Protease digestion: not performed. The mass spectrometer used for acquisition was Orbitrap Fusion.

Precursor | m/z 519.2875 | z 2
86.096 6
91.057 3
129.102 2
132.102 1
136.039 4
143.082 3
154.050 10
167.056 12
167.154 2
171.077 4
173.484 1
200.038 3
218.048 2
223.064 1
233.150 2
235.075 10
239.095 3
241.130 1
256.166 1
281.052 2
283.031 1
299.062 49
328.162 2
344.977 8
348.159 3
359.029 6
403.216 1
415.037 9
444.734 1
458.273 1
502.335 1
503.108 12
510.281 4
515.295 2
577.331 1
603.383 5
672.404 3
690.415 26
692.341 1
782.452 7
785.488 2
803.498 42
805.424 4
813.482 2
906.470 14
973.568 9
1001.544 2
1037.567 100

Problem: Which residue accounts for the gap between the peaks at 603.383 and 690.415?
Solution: A residue mass of 87.032, that of serine (S), matches the observed gap of 87.032.

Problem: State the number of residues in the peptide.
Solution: The peptide has 9 residues.

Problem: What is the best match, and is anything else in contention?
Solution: SM[Oxidation]LSTRLTL
Posterior probability: 99%

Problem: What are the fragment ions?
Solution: Imm-L/I at 86.10 | y1 at 132.10 | b2-CH4SO at 171.08 | y2 at 233.15 | b2 at 235.08 | b3 at 348.16 | b7(2+) at 403.22 | b8-H2O(2+) at 444.73 | internal LSTR at 458.27 | y4 at 502.34 | precursor-H2O(2+) at 510.28 | y5 at 603.38 | y6-H2O at 672.40 | y6 at 690.42 | b6 at 692.34 | y7-H2O at 785.49 | y7 at 803.50 | b7 at 805.42 | b8 at 906.47 | precursor at 1037.57

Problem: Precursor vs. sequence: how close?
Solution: Calculated m/z 519.2866 implies an error of +1.7 ppm.

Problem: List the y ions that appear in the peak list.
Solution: y1, y2, y4, y5, y6 and y7.

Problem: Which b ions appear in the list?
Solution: b2, b3, b6, b7 and b8.

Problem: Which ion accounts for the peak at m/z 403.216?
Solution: Peak at m/z 403.216, assigned b7(2+): the first 7 residues (SMLSTRL), charge 2+.